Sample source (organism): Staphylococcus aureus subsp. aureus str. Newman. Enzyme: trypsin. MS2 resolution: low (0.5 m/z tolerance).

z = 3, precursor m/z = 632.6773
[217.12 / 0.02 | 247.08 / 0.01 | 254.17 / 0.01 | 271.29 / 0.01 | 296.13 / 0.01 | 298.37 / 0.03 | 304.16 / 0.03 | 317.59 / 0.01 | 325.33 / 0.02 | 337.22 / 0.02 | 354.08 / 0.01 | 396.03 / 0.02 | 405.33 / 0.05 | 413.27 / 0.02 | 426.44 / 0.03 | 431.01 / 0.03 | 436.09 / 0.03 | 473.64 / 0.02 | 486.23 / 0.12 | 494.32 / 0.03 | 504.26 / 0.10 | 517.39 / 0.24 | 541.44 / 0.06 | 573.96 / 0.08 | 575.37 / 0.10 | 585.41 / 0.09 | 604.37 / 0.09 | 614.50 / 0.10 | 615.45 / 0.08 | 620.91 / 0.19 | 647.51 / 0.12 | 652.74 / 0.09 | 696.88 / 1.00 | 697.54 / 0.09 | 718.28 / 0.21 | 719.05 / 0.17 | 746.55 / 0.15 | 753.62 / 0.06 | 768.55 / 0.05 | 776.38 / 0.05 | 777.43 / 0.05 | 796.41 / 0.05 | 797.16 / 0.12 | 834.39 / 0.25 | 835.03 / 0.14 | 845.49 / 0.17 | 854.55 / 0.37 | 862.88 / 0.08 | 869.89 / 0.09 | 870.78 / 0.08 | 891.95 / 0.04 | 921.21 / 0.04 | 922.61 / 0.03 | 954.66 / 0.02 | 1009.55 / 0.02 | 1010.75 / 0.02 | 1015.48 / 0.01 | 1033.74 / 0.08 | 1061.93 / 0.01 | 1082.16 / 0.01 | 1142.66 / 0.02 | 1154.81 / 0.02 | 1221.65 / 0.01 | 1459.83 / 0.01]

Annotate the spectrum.
y4 = 486.23; y9 = 1033.74; y9^2+ = 517.39; y10^2+ +I = 573.96; y11^2+ +F = 647.51; y12^2+ +V = 696.88; y13^2+ +V = 746.55; y14^2+ +T = 797.16; y15^2+ +D = 854.55; b3 +GMD = 304.16; b4 +T = 405.33; b5 +V = 504.26; b6-18 = 585.41; b11-18 = 1142.66; a6 = 575.37; b8-18 or y15-18^2+ = 845.49; b16-18^2+ or b16-17^2+ = 862.88

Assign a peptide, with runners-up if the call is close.
GMDTVVFIPSIIHPSFK(+8) (secure, 99%)

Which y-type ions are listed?
y4, y9, y10, y11, y12, y13, y14 and y15.

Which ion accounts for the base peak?
mz=696.88; ion=y12^2+; description=the last 12 residues (VFIPSIIHPSFK), charge 2+

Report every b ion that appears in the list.
b3, b4 and b5.

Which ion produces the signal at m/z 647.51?
m/z 647.51 is identified as y11^2+, representing the last 11 residues (FIPSIIHPSFK), charge 2+.